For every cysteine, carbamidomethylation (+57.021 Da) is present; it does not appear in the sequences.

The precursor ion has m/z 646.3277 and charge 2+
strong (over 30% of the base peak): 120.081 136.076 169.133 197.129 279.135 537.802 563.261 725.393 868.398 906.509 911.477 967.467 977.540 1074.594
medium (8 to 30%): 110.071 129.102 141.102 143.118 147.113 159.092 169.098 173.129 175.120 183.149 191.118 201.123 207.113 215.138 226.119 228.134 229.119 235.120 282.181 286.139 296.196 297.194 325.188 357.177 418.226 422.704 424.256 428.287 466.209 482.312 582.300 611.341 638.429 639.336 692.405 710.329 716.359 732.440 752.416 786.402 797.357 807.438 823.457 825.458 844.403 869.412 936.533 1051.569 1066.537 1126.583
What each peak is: y3+ = 466.21, y4+ = 563.26, y5+ = 710.33, y6+ = 797.36, y7+ = 868.40, y8+ = 967.47, y9+ = 1066.54, y10++ = 582.30, b3+ = 226.12, b4+ = 325.19, b5+ = 424.26, a4+ = 297.19, internal-PVV = 296.20, immonium H = 110.07, immonium F = 120.08, immonium Y = 136.08
Assignment: GAPVVASFPHFY, probability 99%
Mods: none; Chemical formula: C64H86N14O15; Theoretical neutral mass: 1290.6397 Da; Explained intensity: 34%; Backbone bonds with an ion: 8 of 11; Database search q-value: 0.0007; Measured neutral mass: 1290.641 Da; Specificity: one end was not made by the enzyme; Order not shown by the fragments: G1-A2, H10-Y12

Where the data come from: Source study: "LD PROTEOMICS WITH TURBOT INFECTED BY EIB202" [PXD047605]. organism=Scophthalmus maximus. The protein sample was treated with trypsin for digestion. MS instrument: Q Exactive HF | fragmentation: HCD.